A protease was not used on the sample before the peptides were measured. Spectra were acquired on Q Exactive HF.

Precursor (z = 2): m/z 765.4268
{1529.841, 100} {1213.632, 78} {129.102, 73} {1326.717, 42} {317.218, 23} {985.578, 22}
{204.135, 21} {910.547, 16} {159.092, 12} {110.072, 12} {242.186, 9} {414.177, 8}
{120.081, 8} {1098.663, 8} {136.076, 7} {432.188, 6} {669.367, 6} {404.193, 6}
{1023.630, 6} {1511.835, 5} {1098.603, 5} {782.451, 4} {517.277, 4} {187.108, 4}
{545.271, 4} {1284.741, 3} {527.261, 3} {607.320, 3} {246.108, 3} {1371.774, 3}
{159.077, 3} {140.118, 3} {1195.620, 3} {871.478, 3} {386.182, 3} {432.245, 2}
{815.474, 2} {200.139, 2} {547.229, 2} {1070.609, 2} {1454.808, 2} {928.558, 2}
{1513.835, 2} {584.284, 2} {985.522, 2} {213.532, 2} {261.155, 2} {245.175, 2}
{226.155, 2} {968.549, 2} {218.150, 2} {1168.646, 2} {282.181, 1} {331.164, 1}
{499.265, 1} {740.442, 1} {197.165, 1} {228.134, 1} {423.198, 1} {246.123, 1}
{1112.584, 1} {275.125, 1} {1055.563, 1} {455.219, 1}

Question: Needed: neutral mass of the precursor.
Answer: Computed: 1528.839 Da. Method: (m/z − 1.00728) × 2.

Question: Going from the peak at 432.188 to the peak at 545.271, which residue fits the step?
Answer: Delta = 113.083; match: leucine or isoleucine (L/I) (residue mass 113.084).

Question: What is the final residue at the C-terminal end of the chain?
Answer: Residue: glycine (G).

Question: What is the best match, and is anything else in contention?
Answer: TGSWIGLRNLDLKG
Match probability: 0.99

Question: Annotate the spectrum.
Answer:
- y2, 204.135
- y3, 317.218
- y4, 432.245
- y7, 815.474
- y8, 928.558
- y9, 985.578
- y10, 1098.663
- y11, 1284.741
- y12, 1371.774
- b2, 159.077
- b3, 246.108
- b4, 432.188
- b5, 545.271
- b8, 871.478
- b9, 985.522
- b10, 1098.603
- b11, 1213.632
- b11^2, 607.320
- b12, 1326.717
- b13, 1454.808
- y2-NH3, 187.108
- y8-H2O, 910.547
- y9-NH3, 968.549
- b4-H2O, 414.177
- b5-H2O, 527.261
- b6-H2O, 584.284
- b11-H2O, 1195.620
- a4, 404.193
- a5, 517.277
- a10, 1070.609
- precursor, 1529.841
- internal NL-CO, 200.139
- internal NL, 228.134
- internal LK, 242.186
- internal RNLD, 499.265
- imm. W, 159.092